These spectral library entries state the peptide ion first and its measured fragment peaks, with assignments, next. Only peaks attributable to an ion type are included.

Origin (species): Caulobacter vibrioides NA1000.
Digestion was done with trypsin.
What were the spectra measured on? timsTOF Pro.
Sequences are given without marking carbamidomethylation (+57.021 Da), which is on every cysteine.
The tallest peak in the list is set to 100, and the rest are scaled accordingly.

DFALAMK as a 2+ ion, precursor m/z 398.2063
235.107 (100) [a2]
256.166 (36) [int(ALA)]
260.142 (9) [y2-H2O]
263.103 (18) [b2]
278.150 (35) [y2]
334.135 (12) [b3]
349.191 (14) [y3]
462.274 (41) [y4]
533.313 (76) [y5]
680.387 (5) [y6]
Match confidence: 99%

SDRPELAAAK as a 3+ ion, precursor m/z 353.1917
256.166 (12) [int(LAA)]
289.184 (8) [y3]
331.173 (8) [a3]
341.160 (6) [b3-H2O]
342.136 (5) [b3-NH3]
359.167 (52) [b3]
360.223 (16) [y4]
439.187 (21) [b4-NH3]
456.223 (6) [b4]
473.310 (11) [y5]
498.231 (12) [int(DRPE)]
557.268 (66) [a5]
567.244 (11) [b5-H2O]
584.334 (6) [y6-H2O]
585.264 (100) [b5]
681.403 (6) [y7-H2O]
Match confidence: 99%

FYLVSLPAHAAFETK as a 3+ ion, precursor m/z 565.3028
283.142 (27) [a2]
298.175 (2) [int(SLP)]
300.192 (5) [int(LVS)]
311.139 (22) [b2]
377.210 (2) [y3]
406.205 (3) [b3-H2O]
424.221 (4) [b3]
437.726 (5) [y8²⁺]
477.244 (2) [y9-H2O²⁺]
524.273 (5) [y4]
542.797 (4) [y10²⁺]
577.308 (3) [y5-H2O]
595.306 (4) [y5]
635.848 (12) [y12²⁺]
648.341 (4) [y6-H2O]
666.345 (7) [y6]
773.920 (2) [y14²⁺]
803.404 (22) [y7]
874.451 (7) [y8]
953.469 (2) [y9-H2O]
971.497 (100) [y9]
1084.587 (8) [y10]
1171.617 (18) [y11]
1383.764 (21) [y13]
Match confidence: 99%